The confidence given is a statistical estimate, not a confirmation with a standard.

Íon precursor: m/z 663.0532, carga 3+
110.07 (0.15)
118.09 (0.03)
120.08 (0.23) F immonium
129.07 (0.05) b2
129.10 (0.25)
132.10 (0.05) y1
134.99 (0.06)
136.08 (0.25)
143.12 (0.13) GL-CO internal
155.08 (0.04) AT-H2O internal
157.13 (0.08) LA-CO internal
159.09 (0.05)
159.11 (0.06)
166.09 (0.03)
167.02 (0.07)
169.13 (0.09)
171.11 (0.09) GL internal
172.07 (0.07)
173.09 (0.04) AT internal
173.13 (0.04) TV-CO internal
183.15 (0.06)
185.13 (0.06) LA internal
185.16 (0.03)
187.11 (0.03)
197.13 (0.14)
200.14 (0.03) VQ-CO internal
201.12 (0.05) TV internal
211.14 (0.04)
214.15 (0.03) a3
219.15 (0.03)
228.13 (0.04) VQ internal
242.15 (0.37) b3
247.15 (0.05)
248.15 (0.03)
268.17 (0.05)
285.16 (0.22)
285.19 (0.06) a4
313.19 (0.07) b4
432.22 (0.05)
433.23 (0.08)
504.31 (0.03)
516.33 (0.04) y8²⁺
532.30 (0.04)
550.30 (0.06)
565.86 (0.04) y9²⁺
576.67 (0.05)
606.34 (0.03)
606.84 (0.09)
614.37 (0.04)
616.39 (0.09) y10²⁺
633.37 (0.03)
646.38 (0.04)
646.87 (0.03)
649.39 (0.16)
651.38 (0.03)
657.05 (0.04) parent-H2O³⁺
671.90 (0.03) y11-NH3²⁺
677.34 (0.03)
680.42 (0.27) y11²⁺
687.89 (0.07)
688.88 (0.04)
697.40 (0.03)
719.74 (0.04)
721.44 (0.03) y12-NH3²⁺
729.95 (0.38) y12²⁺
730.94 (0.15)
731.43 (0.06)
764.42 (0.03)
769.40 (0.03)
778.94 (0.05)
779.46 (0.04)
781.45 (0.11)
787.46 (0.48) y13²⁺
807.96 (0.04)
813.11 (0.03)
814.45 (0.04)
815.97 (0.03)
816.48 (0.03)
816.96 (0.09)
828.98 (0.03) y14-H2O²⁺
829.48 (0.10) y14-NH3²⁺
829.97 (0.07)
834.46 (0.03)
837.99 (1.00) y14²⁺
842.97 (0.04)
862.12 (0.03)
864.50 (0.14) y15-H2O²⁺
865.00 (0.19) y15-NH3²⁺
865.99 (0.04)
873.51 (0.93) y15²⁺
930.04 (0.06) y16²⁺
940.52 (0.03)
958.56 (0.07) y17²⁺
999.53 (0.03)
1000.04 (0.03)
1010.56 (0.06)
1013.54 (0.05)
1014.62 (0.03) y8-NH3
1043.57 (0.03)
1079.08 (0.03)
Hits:
- AGLATDVQTVAQRLKFRL (prob. 99%)
Modifications: none; Elemental formula: C88H151N27O25; Mass error: +0.2 ppm; Matched intensity: 58%; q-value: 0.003; Source protein: Proteasome subunit beta type-3 (PSMB3, P49720); Location: 54-71; Taxon: Homo sapiens; Precursor neutral mass: 1986.138 Da; Residues the ladder does not order: A11-R17

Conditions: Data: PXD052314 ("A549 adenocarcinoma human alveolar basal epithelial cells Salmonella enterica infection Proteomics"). The study's record names Escherichia coli and Homo sapiens. Sample conditions: strain: A549; material: cells. No protease digestion was performed before the peptides were measured. Note that the data were acquired on Orbitrap Exploris 480 with HCD fragmentation.